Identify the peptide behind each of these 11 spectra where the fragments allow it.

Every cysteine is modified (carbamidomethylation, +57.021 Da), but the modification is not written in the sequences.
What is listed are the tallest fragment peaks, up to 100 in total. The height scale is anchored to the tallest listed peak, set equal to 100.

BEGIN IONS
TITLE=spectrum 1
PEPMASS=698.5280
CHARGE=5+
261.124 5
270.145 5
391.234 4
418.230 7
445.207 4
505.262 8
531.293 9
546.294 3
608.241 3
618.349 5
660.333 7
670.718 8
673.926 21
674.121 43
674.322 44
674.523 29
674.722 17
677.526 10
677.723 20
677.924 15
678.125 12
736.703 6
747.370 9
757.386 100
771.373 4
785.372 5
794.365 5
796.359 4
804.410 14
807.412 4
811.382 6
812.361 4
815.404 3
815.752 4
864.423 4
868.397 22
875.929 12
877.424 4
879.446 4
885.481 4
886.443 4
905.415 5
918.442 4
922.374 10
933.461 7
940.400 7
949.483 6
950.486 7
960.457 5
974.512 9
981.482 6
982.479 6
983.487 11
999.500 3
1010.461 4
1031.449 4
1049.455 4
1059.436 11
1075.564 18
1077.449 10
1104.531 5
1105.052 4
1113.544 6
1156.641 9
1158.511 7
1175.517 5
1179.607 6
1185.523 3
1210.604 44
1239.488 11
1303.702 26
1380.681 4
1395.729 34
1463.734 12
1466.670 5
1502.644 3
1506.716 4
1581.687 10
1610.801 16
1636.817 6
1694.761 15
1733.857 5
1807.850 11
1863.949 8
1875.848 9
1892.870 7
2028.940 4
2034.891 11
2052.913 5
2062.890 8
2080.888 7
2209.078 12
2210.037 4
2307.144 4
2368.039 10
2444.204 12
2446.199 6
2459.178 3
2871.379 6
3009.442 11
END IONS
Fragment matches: no ion series assigned
Interpretation: none found
Neutral mass: 3487.604 Da

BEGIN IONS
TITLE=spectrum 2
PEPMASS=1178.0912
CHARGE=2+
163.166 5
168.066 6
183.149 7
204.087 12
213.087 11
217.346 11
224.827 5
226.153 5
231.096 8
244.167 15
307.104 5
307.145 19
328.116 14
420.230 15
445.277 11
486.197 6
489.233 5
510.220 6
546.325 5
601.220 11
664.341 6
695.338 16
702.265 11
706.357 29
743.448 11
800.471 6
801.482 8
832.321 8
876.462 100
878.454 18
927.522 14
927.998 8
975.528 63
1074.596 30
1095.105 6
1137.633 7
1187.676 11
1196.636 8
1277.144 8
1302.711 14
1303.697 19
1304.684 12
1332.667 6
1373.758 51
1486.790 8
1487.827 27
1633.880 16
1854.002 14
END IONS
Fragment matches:
307.145,y2
420.230,y3
876.462,b8
975.528,b9
Interpretation: APEHLRATVRWDYQPDICK
Confidence: long shot, 25%
Neutral mass: 2354.168 Da

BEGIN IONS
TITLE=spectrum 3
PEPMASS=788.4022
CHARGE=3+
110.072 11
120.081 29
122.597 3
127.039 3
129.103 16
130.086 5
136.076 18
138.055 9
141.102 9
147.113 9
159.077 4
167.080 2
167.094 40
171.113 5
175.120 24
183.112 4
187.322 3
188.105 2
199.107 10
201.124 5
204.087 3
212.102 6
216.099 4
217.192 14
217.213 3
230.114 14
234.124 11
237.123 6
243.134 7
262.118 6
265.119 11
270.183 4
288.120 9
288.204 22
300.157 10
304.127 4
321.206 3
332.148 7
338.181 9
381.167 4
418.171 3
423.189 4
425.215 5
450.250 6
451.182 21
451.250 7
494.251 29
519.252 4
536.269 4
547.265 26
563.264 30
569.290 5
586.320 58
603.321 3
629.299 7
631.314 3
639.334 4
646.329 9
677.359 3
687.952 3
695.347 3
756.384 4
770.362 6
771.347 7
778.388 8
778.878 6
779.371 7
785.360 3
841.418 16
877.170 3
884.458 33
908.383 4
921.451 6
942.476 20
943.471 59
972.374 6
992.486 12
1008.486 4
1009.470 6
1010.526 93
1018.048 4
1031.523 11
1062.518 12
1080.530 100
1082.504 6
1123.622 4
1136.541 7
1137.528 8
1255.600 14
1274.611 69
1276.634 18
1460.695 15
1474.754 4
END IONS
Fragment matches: no ion series assigned
Interpretation: unidentified
Neutral mass: 2362.185 Da

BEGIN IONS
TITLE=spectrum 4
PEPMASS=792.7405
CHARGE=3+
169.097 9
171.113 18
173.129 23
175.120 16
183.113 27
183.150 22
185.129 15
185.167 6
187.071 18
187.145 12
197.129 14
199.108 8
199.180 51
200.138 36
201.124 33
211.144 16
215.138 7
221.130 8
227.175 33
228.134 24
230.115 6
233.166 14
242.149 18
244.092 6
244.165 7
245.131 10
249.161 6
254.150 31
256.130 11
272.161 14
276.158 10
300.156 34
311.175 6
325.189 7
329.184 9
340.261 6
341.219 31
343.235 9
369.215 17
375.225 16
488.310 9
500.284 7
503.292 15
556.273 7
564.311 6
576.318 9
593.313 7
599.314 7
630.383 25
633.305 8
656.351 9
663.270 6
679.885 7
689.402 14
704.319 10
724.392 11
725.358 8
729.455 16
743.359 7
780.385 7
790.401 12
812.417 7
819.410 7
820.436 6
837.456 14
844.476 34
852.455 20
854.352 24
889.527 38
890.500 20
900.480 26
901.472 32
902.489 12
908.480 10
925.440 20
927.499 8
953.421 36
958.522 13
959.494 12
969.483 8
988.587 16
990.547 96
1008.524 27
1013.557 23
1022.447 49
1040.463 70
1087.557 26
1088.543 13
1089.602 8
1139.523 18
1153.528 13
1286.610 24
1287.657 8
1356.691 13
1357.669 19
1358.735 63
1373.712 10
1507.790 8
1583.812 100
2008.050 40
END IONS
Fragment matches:
276.158,y2
375.225,y3
488.310,y4
599.314,y11-H2O++
630.383,y6
729.455,y7
819.410,b8
844.476,y8
958.522,y9
1087.557,y10
1373.712,y13
Interpretation: FSPLMTAAALGTQENDVAALVEK
Confidence: very likely, 90%
Source protein: Pyridoxal-dependent decarboxylase domain-containing protein 1 (pdxdc1, Q66HY8) | Protein positions: 436-458 | Neutral mass: 2375.200 Da | Order not shown by the fragments: F1-A8, A9-L10, G11-Q13, E22-K23

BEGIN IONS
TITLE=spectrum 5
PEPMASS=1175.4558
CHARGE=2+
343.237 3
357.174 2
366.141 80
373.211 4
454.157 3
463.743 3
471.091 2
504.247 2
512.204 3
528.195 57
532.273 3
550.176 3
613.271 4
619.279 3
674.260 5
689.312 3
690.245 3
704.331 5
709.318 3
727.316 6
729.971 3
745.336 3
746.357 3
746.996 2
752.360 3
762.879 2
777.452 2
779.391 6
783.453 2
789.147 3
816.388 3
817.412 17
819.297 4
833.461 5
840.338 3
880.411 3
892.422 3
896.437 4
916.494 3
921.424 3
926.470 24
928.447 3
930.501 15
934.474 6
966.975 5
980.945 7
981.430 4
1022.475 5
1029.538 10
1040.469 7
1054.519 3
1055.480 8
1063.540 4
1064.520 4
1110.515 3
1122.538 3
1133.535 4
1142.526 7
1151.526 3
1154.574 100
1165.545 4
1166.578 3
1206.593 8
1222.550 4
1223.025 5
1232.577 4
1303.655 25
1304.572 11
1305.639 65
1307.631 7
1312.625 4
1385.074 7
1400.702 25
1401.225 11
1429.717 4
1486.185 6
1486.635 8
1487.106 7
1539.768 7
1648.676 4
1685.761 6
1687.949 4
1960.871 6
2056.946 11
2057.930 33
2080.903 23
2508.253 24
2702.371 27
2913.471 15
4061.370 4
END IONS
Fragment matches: no ion series assigned
Interpretation: no confident match
Neutral mass: 2348.897 Da

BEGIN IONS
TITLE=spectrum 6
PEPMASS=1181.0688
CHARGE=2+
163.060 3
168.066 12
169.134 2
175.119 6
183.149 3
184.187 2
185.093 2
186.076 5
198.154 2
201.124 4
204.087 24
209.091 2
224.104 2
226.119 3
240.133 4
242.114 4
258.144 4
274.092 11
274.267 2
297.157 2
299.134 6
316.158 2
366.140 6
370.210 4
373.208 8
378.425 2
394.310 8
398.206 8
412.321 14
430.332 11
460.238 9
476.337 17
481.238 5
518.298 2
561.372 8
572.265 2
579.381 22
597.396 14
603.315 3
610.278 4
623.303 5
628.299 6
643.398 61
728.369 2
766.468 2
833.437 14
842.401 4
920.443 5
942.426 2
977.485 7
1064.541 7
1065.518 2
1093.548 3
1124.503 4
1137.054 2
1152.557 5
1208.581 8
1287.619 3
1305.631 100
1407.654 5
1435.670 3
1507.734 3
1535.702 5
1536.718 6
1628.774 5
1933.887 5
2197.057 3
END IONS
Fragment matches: no ion series assigned
Interpretation: none found
Neutral mass: 2360.123 Da

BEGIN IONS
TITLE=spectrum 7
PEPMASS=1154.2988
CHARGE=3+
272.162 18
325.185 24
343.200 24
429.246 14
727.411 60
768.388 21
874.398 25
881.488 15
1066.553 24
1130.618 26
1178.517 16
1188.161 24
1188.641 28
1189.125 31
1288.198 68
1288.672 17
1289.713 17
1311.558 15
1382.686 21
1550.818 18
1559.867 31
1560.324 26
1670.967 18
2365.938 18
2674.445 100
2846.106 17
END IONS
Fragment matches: no ion series assigned
Interpretation: unknown
Neutral mass: 3459.875 Da

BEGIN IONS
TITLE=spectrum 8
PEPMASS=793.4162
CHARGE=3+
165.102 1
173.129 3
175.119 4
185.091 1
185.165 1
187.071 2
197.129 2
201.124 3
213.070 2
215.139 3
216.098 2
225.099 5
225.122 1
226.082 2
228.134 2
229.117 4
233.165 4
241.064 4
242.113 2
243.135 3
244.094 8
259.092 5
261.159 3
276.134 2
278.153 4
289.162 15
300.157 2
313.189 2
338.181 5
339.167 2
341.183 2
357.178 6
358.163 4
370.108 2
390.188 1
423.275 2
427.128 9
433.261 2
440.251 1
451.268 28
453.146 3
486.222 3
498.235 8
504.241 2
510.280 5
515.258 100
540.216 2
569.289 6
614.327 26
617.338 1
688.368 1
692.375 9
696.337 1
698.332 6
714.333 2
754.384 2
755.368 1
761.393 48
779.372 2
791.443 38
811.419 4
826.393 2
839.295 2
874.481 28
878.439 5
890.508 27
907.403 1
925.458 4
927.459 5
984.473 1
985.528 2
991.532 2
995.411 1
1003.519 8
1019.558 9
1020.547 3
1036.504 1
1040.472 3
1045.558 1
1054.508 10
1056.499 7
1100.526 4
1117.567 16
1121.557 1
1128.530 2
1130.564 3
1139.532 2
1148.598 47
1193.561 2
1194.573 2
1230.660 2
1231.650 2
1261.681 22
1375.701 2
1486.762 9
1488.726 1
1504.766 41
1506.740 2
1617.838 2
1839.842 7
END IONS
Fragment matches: no ion series assigned
Interpretation: no confident match
Neutral mass: 2377.227 Da

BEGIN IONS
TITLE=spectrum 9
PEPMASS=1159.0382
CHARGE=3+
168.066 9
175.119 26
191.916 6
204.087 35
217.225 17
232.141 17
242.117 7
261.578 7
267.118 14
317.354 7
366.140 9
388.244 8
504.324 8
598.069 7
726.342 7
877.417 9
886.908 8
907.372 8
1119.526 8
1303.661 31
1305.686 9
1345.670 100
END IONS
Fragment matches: no ion series assigned
Interpretation: unassigned
Neutral mass: 3474.093 Da

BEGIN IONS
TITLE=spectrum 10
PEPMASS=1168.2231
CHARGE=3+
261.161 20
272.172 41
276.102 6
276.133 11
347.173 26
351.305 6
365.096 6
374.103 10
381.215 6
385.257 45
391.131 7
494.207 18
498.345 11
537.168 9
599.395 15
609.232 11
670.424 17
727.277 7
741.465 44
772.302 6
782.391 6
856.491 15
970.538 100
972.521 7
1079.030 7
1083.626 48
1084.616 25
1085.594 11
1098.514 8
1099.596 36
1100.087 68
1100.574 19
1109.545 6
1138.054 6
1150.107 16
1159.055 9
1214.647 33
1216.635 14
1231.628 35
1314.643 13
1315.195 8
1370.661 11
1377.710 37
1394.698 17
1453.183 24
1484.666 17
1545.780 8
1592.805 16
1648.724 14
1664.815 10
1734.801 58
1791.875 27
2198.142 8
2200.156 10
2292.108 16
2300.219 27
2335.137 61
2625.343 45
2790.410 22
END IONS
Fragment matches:
272.172,y2
385.257,y3
498.345,y4
599.395,y5
670.424,y6
741.465,y7
856.491,y8
970.538,y9
1083.626,y10
1214.647,y11
1377.710,y12
1592.805,y15
1664.815,b30++
1791.875,y18
2625.343,y25-CH4SO
Interpretation: AFK(+42.01)M(+15.99)DYYYTPLM(+15.99)IGAAGSAYMINDAATILPR
Confidence: very likely, 90%
Source protein: Vitellogenin 4 precursor (vtg4, A0A8M1NAN4) | Protein positions: 630-660 | Neutral mass: 3501.647 Da | Order not shown by the fragments: A1-I13, G14-A16, G17-A19

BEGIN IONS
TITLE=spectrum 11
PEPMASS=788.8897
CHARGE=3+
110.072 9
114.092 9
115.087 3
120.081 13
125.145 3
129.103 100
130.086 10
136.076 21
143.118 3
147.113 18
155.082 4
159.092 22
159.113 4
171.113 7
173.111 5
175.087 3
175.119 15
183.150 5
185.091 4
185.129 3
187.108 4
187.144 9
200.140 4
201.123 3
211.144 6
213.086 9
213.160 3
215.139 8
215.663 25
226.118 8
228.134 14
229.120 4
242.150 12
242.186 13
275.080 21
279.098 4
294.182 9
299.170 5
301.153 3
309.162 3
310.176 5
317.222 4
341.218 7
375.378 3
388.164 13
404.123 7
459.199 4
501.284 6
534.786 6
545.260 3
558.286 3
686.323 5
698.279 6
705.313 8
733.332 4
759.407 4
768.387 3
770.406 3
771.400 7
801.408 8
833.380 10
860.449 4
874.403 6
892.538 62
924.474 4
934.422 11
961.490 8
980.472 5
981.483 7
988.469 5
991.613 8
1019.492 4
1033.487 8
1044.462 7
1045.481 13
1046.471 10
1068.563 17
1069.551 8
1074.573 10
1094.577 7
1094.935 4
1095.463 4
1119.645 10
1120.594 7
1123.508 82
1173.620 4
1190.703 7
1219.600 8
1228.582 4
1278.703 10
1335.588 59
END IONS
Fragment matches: no ion series assigned
Interpretation: no confident match
Neutral mass: 2363.647 Da

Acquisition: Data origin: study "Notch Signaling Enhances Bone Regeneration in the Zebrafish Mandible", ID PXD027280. The sample was sourced from Danio rerio. The digest was prepared with trypsin. Source instrument: Q Exactive HF. Processing: isotope clusters collapsed and converted to charge 1; other peaks left as measured.